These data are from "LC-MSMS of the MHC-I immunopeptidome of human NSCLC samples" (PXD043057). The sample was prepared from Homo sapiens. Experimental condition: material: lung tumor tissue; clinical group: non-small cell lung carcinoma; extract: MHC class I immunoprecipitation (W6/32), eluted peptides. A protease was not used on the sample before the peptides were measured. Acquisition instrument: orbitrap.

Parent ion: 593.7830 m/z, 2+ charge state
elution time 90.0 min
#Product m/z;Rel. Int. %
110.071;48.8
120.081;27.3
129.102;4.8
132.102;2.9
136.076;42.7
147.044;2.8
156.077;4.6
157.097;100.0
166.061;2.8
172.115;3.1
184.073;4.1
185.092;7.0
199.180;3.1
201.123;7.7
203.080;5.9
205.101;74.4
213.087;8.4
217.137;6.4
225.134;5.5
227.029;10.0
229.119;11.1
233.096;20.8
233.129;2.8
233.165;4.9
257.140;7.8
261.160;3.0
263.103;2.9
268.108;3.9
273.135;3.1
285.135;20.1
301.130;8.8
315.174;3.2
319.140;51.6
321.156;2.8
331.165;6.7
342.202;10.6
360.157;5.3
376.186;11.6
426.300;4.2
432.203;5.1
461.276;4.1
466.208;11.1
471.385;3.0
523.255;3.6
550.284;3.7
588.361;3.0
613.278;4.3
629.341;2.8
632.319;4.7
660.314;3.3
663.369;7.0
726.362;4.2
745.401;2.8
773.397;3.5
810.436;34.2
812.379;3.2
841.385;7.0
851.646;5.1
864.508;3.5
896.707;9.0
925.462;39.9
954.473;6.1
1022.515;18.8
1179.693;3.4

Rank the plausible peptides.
{"TMLDLFFHY": 0.99}

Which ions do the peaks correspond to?
110.071: Imm-H | 120.081: Imm-F | 136.076: Imm-Y | 205.101: a2+ | 233.096: b2+ | 301.130: y2-H2O+ | 319.140: y2+ | 342.202: internal LDL | 360.157: internal MLD | 376.186: internal DLF | 432.203: internal FFH | 466.208: y3+ | 523.255: internal DLFF | 613.278: y4+ | 726.362: y5+ | 841.385: y6+ | 954.473: y7+
Further peaks fit a co-eluting peptide: YPDFLRMML [z=2] - 132.102: y1+ | 550.284: y4+ | 663.369: y5+ | 810.436: y6+ | 925.462: y7+ | 1022.515: y8+